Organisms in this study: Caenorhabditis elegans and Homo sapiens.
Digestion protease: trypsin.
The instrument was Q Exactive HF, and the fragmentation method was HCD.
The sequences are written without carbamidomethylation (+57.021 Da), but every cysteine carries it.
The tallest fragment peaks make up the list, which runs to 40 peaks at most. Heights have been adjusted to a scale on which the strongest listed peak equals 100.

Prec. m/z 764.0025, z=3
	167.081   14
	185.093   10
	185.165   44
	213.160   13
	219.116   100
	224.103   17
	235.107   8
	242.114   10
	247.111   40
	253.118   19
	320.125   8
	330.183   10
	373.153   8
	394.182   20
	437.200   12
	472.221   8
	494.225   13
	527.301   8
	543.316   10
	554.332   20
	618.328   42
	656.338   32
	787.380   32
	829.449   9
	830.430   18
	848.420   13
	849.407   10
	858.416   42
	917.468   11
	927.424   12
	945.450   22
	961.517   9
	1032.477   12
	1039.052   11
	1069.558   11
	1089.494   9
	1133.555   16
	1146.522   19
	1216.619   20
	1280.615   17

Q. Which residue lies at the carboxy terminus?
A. Serine (S).

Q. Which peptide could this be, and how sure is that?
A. RLQEEMASSGGM(ox)GGGFGQGPSFS [high]

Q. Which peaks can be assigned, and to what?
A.
mz,ion
253.118,y2
437.200,y4
494.225,y5
527.301,b4
656.338,b5
787.380,b6
858.416,b7
945.450,b8
1032.477,b9
1089.494,b10
1146.522,b11
235.107,y2-H2O
927.424,b8-H2O
224.103,internal GPS-H2O
242.114,internal GPS

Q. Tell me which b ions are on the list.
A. b4, b5, b6, b7, b8, b9, b10 and b11.

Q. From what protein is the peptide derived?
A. Mitochondrial import inner membrane translocase subunit tim-13 (tin-13, O45319, Caenorhabditis elegans), residues 86 to 108.

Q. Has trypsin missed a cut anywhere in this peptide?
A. missed=1; after R1.

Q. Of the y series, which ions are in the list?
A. y2, y4 and y5.